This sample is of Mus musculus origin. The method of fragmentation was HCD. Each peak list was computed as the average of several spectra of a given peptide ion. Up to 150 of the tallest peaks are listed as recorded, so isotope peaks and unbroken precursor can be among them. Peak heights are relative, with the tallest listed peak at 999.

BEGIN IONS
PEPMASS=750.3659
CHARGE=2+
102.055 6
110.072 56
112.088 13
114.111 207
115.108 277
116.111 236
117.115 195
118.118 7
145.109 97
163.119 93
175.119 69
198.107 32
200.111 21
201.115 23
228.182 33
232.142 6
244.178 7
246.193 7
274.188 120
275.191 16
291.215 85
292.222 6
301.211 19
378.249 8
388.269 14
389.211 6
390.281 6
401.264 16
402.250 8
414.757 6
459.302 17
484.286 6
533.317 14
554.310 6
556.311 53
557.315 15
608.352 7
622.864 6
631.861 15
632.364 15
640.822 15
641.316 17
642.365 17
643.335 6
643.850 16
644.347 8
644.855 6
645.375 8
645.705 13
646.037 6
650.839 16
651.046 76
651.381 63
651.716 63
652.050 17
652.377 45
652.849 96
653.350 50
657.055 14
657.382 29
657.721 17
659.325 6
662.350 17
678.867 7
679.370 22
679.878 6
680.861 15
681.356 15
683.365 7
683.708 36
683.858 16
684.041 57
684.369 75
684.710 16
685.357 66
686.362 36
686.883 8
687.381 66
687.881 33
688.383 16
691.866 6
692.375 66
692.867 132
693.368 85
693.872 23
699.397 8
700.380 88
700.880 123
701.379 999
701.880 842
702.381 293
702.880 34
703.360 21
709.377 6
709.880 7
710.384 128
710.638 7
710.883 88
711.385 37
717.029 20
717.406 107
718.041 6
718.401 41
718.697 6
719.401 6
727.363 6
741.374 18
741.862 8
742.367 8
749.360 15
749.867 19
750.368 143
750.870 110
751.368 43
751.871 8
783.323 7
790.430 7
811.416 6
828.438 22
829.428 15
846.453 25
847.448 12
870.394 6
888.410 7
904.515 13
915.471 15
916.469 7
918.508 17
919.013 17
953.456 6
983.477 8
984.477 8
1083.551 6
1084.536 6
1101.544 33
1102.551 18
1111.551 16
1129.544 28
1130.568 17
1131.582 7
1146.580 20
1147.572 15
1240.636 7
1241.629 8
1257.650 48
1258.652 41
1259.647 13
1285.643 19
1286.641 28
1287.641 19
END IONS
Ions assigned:
mz,ion
102.06,Imm-E
112.09,Imm-R-NH3
114.11,tag reporter
115.11,tag reporter
116.11,tag reporter
117.12,tag reporter
118.12,tag reporter iso1
145.11,cleaved tag
274.19,y1-NH3
275.19,y1-NH3 iso1
291.22,y1
292.22,y1 iso1
301.21,b1
401.26,y2-H2O
402.25,y2-NH3
533.32,y3
556.31,b3-H3PO4
557.32,b3-H3PO4 iso1
685.36,b4-H3PO4
686.36,b4-H3PO4 iso1
699.40,y5-H2O
700.38,y5-NH3
701.38,parent-H3PO4++
701.88,parent-H3PO4++ iso1
702.38,parent-H3PO4++ iso2
702.88,parent-H3PO4++ iso3
717.41,y5
718.40,y5 iso1
719.40,y5 iso2
750.37,parent++
750.87,parent++ iso1
751.37,parent++ iso2
751.87,parent++ iso3
828.44,y6-H2O
829.43,y6-H2O iso1
846.45,y6
847.45,y6 iso1
915.47,y7-H3PO4
916.47,y7-H3PO4 iso1
983.48,b7-H3PO4
984.48,b7-H3PO4 iso1
1101.54,y8-H3PO4
1102.55,y8-H3PO4 iso1
1111.55,b8-H3PO4
ID: [+144.1021]-RWS[+79.9663]EPSNQK[+144.1021]
Chance of being right: 98%
Competing matches: nothing close
Molecular formula: C56[13C]6H99N18[15N]2O21P; Theoretical neutral mass: 1498.7173 Da; Share of listed intensity explained: 62%; Bonds covered: 5 of 8